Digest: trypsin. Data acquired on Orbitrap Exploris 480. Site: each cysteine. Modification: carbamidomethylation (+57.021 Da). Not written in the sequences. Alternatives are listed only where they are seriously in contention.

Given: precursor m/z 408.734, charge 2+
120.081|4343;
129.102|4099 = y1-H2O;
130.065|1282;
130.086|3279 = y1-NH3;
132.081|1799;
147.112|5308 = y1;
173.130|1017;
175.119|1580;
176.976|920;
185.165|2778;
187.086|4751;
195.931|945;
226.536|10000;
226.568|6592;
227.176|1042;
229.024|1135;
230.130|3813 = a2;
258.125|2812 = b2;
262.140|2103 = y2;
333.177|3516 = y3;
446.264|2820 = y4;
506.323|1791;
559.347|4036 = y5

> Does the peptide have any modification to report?
None.

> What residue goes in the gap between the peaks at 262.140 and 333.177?
Spacing 71.037 -> alanine (A), residue mass 71.037.

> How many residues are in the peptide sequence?
It has 7 residues.

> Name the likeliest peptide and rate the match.
1. AWLLADK (secure, 99%)

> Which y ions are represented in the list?
y1, y2, y3, y4 and y5.

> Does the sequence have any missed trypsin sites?
No site was missed.